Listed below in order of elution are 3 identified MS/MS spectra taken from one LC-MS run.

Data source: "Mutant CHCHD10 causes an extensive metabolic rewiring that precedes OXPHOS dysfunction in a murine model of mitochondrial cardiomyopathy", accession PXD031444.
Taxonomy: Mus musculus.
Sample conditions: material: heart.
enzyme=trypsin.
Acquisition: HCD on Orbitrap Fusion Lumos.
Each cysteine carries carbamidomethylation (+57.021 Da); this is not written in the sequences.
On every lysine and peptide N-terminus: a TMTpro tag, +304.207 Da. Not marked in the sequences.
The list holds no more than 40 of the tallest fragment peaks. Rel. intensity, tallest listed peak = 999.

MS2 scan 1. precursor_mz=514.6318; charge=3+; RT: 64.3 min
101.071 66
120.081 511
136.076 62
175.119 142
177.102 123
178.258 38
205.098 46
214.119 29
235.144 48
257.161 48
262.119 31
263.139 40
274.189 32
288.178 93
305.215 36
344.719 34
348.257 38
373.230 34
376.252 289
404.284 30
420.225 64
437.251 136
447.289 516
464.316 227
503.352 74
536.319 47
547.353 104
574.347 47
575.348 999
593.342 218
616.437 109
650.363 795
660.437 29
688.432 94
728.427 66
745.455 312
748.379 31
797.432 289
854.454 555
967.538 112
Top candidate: AAQLGFGGVYVR, probability 0.99
Precursor error: +3.2 ppm
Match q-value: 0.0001
Source protein: Isobutyryl-CoA dehydrogenase, mitochondrial (Acad8, Q9D7B6)
Order not fixed by the main ion series: none
Peak assignments: 101.071: immonium Q, 120.081: immonium F, 136.076: immonium Y, 175.119: y1, 177.102: internal-GF-CO, 205.098: internal-GF, 214.119: internal-GGV, 235.144: internal-VY-CO, 257.161: y2-NH3, 262.119: internal-GFG, 263.139: internal-VY, 274.189: y2, 305.215: intact tag, 348.257: a1, 376.252: b1, 420.225: y3-NH3, 437.251: y3, 447.289: b2, 536.319: y4, 547.353: a3, 575.348: b3, 593.342: y5, 650.363: y6, 660.437: a4, 688.432: b4, 728.427: b5-NH3, 745.455: b5, 797.432: y7, 854.454: y8, 967.538: y9

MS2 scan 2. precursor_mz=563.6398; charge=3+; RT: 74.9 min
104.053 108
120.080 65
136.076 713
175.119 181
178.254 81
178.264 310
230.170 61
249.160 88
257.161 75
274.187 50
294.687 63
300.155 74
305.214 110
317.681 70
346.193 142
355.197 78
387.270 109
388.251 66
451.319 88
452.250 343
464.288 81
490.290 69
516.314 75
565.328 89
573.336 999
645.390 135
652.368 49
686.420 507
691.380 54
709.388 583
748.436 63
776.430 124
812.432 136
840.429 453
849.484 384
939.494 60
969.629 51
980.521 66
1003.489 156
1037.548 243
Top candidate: M(+15.99)ISGMYLGEIVR, probability 0.99
Precursor error: +0.8 ppm
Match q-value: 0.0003
Order not fixed by the main ion series: none
Peak assignments: 104.053: immonium M, 136.076: immonium Y, 175.119: y1, 257.161: y2-NH3, 274.187: y2, 300.155: internal-LGE, 305.214: intact tag, 387.270: y3, 452.250: b1, 516.314: y4, 565.328: b2, 573.336: y5, 645.390: b4-CH4SO, 652.368: b3, 686.420: y6, 691.380: b4-H2O, 709.388: b4, 776.430: b5-CH4SO, 812.432: a5, 840.429: b5, 849.484: y7, 939.494: b6-CH4SO, 980.521: y8, 1003.489: b6, 1037.548: y9

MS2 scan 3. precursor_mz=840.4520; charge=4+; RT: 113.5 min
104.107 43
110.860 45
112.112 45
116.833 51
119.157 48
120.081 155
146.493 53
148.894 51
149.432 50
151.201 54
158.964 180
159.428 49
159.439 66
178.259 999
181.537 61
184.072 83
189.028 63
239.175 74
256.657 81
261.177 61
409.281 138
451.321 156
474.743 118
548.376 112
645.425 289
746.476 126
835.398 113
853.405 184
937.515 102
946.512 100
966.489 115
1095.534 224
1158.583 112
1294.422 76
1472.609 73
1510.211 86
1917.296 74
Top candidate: MDNSTIEFLLLQASDGIHHWTPPK, probability 0.90
Precursor error: +3.3 ppm
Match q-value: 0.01
Source protein: Bis(5'-nucleosyl)-tetraphosphatase [asymmetrical] (Nudt2, P56380)
Order not fixed by the main ion series: M1-T5, F8-W20
Peak assignments: 120.081: immonium F, 451.321: y1, 548.376: y2, 645.425: y3, 746.476: y4, 835.398: b5-H2O, 853.405: b5, 966.489: b6, 1095.534: b7